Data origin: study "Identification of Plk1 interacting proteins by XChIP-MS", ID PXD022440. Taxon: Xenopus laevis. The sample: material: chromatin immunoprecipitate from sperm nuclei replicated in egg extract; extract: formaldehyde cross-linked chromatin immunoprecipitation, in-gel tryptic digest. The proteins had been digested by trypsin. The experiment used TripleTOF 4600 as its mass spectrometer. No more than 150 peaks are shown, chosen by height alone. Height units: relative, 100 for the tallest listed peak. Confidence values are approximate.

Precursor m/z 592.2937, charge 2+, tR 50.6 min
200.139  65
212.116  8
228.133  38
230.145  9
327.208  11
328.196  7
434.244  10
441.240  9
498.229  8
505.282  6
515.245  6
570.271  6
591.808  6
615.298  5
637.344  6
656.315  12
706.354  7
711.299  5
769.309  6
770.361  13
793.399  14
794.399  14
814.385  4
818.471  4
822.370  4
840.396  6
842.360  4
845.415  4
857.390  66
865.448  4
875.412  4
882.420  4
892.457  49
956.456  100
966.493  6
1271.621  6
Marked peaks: y4 = 498.229, y6 = 656.315, y7 = 770.361, y8 = 857.390, y9 = 956.456, b2 = 228.133, b3 = 327.208, b6 = 615.298, y4-CH4SO = 434.244, y5-CH4SO = 505.282, y7-CH4SO = 706.354, y9-CH4SO = 892.457, a2 = 200.139
Suggested sequence: NIVSNSAGFM[Oxidation]K (0.99)
PTMs: oxidation on M10 | Molecular formula: C50H82N14O17S | Calculated mass: 1182.5703 Da | Error: +2.1 ppm | Explained intensity: 73% | Bond coverage: 6 of 10 | Precursor neutral mass: 1182.573 Da